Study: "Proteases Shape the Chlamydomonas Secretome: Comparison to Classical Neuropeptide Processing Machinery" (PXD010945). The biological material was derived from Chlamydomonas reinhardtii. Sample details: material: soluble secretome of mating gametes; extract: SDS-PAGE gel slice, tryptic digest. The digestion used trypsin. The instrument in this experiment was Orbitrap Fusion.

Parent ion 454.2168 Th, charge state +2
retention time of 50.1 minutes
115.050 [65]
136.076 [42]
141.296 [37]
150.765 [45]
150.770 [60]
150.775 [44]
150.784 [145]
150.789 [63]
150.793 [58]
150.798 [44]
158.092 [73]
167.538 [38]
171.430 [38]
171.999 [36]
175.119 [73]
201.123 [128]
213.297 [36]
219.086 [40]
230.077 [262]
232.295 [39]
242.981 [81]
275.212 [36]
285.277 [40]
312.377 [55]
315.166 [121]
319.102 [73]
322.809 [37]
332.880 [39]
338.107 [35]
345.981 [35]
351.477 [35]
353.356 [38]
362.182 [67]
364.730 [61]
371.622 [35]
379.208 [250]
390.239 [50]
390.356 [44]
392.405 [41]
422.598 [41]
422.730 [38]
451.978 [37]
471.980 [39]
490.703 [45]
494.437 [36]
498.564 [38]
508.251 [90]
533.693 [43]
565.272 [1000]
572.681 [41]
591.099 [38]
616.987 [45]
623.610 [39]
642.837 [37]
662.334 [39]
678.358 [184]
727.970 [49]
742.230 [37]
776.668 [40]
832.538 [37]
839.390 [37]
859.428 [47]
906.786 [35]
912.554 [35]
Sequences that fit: {"GGDLGEFGR": "99%"}
PTMs: none; Elemental formula: C38H58N12O14; Theoretical neutral mass: 906.4195 Da; Precursor error: -0.5 ppm; Share of listed intensity explained: 44%; Bond coverage: 6 of 8; Protein: Peptidyl-prolyl cis-trans isomerase (CHLRE_16g671900v5, A8J3E3); Neutral mass: 906.419 Da
Peak assignments: 175.119 -> y1; 379.208 -> y3; 508.251 -> y4; 565.272 -> y5; 678.358 -> y6; 115.050 -> b2; 230.077 -> b3; 158.092 -> y1-NH3; 362.182 -> y3-NH3